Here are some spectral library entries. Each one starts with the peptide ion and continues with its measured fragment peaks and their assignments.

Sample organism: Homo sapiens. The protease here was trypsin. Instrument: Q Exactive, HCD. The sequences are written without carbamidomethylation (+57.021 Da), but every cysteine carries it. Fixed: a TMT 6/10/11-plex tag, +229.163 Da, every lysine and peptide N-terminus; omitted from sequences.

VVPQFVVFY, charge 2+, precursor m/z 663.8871
101.879 ... 3
101.956 ... 3
103.306 ... 3
108.665 ... 3
110.071 ... 4
111.459 ... 3
113.178 ... 4
114.150 ... 3
120.081 ... 90 imm F
136.076 ... 5 imm Y
139.149 ... 4
141.252 ... 4
149.777 ... 8
149.780 ... 8
149.784 ... 10
149.788 ... 8
150.507 ... 4
155.253 ... 4
178.170 ... 5
178.183 ... 20
178.191 ... 83
182.082 ... 8 y1+
184.813 ... 5
190.300 ... 5
193.200 ... 4
219.149 ... 22
219.157 ... 5
226.119 ... 19 int. PQ
230.170 ... 13 tag ion
271.697 ... 13
301.244 ... 7 a1+
323.292 ... 6
327.213 ... 9
329.150 ... 11 y2+
329.239 ... 26 b1+
373.188 ... 9 int. PQF
391.093 ... 7
428.308 ... 97 b2+
451.114 ... 7
455.139 ... 6
472.258 ... 6 int. VPQF
480.111 ... 7
510.784 ... 6
542.388 ... 9
580.168 ... 6
615.789 ... 7
625.426 ... 7 a4+
653.420 ... 100 b4+
699.879 ... 11
744.396 ... 6
772.493 ... 20 a5+
788.568 ... 7
800.488 ... 67 b5+
871.564 ... 8 a6+
899.559 ... 19 b6+
1089.128 ... 6
Match confidence: 0.99

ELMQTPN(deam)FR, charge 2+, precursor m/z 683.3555
101.071 ... 1 imm Q
110.071 ... 2
112.087 ... 2 imm R-NH3
113.071 ... 1
115.087 ... 3
120.081 ... 5 imm F
133.043 ... 1
136.076 ... 2
155.082 ... 2
157.108 ... 1 y1-H2O+
158.092 ... 7 y1-NH3+
167.082 ... 2
169.134 ... 2
171.076 ... 8
175.119 ... 24 y1+
178.187 ... 9
186.153 ... 2
188.160 ... 1
190.098 ... 4
197.129 ... 3
212.103 ... 2
212.139 ... 4
213.087 ... 3 int. PN(deam)
230.170 ... 18 tag ion
254.150 ... 3
255.145 ... 9
256.166 ... 3
259.140 ... 2
269.161 ... 2
271.177 ... 1
272.172 ... 2
284.161 ... 9
299.135 ... 3
304.177 ... 2 y2-H2O+
305.161 ... 7 y2-NH3+
312.167 ... 11
322.188 ... 100 y2+
323.171 ... 2
327.203 ... 3
329.194 ... 3
331.218 ... 5 a1+
332.161 ... 1
343.254 ... 2
348.167 ... 2
355.198 ... 6
359.213 ... 15 b1+
383.204 ... 7
384.225 ... 6
391.209 ... 3
400.230 ... 2
406.208 ... 2
412.219 ... 4
419.204 ... 2 y3-H2O+
437.214 ... 2 y3+
444.303 ... 4 a2+
472.297 ... 17 b2+
474.234 ... 2
481.277 ... 1
491.258 ... 2
492.265 ... 3
517.241 ... 3 y4-NH3+
526.299 ... 2
531.326 ... 2
534.267 ... 2 y4+
575.342 ... 2 a3+
586.304 ... 1
603.338 ... 14 b3+
606.308 ... 1
620.363 ... 3
623.352 ... 3
649.331 ... 1
665.372 ... 2
666.358 ... 11
674.370 ... 2
695.330 ... 2
703.402 ... 4 a4+
705.377 ... 2
731.397 ... 16 b4+
751.411 ... 4
752.414 ... 4
788.420 ... 2
804.450 ... 4 a5+
814.434 ... 2 b5-H2O+
832.446 ... 8 b5+
834.422 ... 2
835.424 ... 3
851.482 ... 2
873.480 ... 3
874.483 ... 5
905.456 ... 3
906.461 ... 4
952.529 ... 2
989.509 ... 2
1024.627 ... 3
1044.524 ... 12 b7+
1067.630 ... 2
1136.565 ... 2
1169.583 ... 2
1207.604 ... 6
1210.614 ... 4
Match confidence: 0.99

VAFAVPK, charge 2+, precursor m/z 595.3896
102.055 ... 4
110.071 ... 6
115.087 ... 5
120.081 ... 8 imm F
136.076 ... 13
146.060 ... 5
155.082 ... 4
157.134 ... 6
158.092 ... 6
159.092 ... 7
167.081 ... 6
169.134 ... 4
173.150 ... 6
174.055 ... 6
175.119 ... 30
176.159 ... 4
178.187 ... 81
178.193 ... 13
185.071 ... 6
185.092 ... 4
185.129 ... 6
186.153 ... 5
188.160 ... 4
197.129 ... 6
201.087 ... 6
213.066 ... 5
217.134 ... 4
229.167 ... 6
230.170 ... 91 tag ion
231.651 ... 5
238.119 ... 8
246.156 ... 4
248.181 ... 10
255.146 ... 6
280.160 ... 5
282.131 ... 3
284.124 ... 4
285.010 ... 3
286.177 ... 3
289.164 ... 4
290.150 ... 4 int. AFA
299.062 ... 4
301.208 ... 4
301.244 ... 17 a1+
309.156 ... 4
316.200 ... 4
329.239 ... 23 b1+
345.230 ... 3
376.276 ... 30 y1+
377.207 ... 8
377.239 ... 11
384.168 ... 4
387.705 ... 6
400.276 ... 24 b2+
419.204 ... 6
429.224 ... 12
438.231 ... 6
473.292 ... 4
473.330 ... 100 y2+
489.362 ... 4
490.291 ... 14
490.320 ... 11
505.320 ... 4
507.268 ... 15
513.326 ... 5
519.351 ... 4 a3+
525.684 ... 4
547.346 ... 22 b3+
572.400 ... 10 y3+
577.324 ... 5
590.390 ... 7 a4+
618.383 ... 40 b4+
619.304 ... 4
621.364 ... 4
627.366 ... 7
636.311 ... 10
643.434 ... 5 y4+
644.397 ... 4
687.389 ... 8
689.456 ... 5 a5+
691.367 ... 10
707.349 ... 26
717.452 ... 35 b5+
753.423 ... 4
774.402 ... 3
790.507 ... 6 y5+
793.451 ... 5
803.463 ... 4
811.451 ... 4
813.406 ... 4
820.433 ... 16
823.425 ... 9
829.464 ... 4
861.540 ... 10 y6+
872.511 ... 4
891.468 ... 9
900.498 ... 5
1031.659 ... 5
1032.646 ... 4
1035.657 ... 8
Match confidence: 0.99

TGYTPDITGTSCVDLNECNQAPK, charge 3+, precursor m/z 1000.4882
113.071 ... 2
133.043 ... 4 imm C(cam)
136.076 ... 3 imm Y
158.092 ... 5
173.149 ... 5
175.119 ... 7
176.160 ... 4
178.184 ... 6
178.191 ... 22
201.124 ... 2 int. DI-CO
213.087 ... 7 int. PD
226.082 ... 3 int. NE-H2O
228.135 ... 2 int. LN
229.119 ... 2 int. DI
230.170 ... 40 tag ion
231.780 ... 2
232.111 ... 2
232.140 ... 2
242.114 ... 2
244.093 ... 3 int. NE
248.070 ... 4 int. SC
257.071 ... 2
301.244 ... 7
319.210 ... 3
326.171 ... 3 int. PDI
329.239 ... 7
331.219 ... 7 b1+
344.214 ... 3
363.181 ... 21
375.134 ... 2 int. CVD
376.276 ... 23 y1+
386.112 ... 3 int. NEC-H2O
386.261 ... 18
388.240 ... 6 b2+
403.140 ... 3 int. CNQ
404.124 ... 2 int. NEC
409.208 ... 4
457.298 ... 3
461.181 ... 2
462.165 ... 3 int. SCVD
471.349 ... 11
472.325 ... 6
473.329 ... 100 y2+
474.325 ... 3
478.209 ... 5
484.113 ... 2
499.345 ... 20
523.308 ... 7 a3+
530.780 ... 4
539.785 ... 6
544.366 ... 19 y3+
551.304 ... 18 b3+
559.290 ... 5
584.432 ... 4
602.223 ... 2
608.325 ... 7
610.377 ... 6
612.428 ... 13
624.357 ... 9 a4+
625.723 ... 2
628.399 ... 2
634.340 ... 3 b4-H2O+
652.352 ... 40 b4+
655.400 ... 5 y4-NH3+
669.451 ... 5
672.427 ... 2 y4+
729.209 ... 2
763.012 ... 2
770.315 ... 2
786.469 ... 6 y5+
797.509 ... 5
840.996 ... 2
841.499 ... 21
863.431 ... 3
864.431 ... 58 b6+
925.481 ... 2
946.499 ... 6 y6+
949.518 ... 3 a7+
957.577 ... 2
977.515 ... 20 b7+
979.041 ... 13
992.030 ... 6
1074.909 ... 2
1075.545 ... 3 y7+
1078.563 ... 12 b8+
1115.439 ... 4
1135.586 ... 6 b9+
1141.458 ... 5
1142.439 ... 3
1159.469 ... 86
1159.568 ... 4
1189.584 ... 3 y8+
1236.634 ... 3 b10+
1273.618 ... 3
1483.701 ... 2 b12+
1575.321 ... 2
1645.850 ... 2
1697.797 ... 3 b14+
1895.167 ... 2
1943.998 ... 3
Match confidence: 0.99